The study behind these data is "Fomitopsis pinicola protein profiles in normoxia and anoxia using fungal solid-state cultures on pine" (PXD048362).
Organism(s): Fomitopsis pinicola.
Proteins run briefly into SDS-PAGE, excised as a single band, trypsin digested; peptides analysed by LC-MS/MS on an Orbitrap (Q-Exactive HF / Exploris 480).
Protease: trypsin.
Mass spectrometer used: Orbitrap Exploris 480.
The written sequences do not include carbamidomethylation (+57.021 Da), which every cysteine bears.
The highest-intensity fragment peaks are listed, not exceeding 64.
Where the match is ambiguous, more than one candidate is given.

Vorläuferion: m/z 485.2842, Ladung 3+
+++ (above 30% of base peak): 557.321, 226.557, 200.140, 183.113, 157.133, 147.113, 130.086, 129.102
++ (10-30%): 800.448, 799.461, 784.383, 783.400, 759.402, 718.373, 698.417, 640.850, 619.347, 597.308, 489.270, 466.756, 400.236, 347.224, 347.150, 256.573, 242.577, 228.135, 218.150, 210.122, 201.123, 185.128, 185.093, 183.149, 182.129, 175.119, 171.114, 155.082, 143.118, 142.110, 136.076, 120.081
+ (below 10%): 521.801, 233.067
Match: QVIAGSVTHTLTVK
P(correct): 99%
Could also be: -
Modified residues: none; Calculated monoisotopic mass: 1452.8300 Da; Precursor error: +0.5 ppm; Intensity explained: 34%; Backbone bonds with an ion: 7 of 13; From protein: Peptidase M1 leukotriene A4 hydrolase/aminopeptidase C-terminal domain-containing protein (FOMPIDRAFT_1163900, S8FMY8); Position in protein: 32-45; Residues whose order the peaks leave open: Q1-V2, G5-V7, H9-L11, T12-V13
Interpreted peaks: y1+ 147.113, y3+ 347.224, y6+ 698.417, y7+ 799.461, y7++ 400.236, y10++ 521.801, y11++ 557.321, b2+ 228.135, y1-H2O+ 129.102, y1-NH3+ 130.086, b2-H2O+ 210.122, a2+ 200.140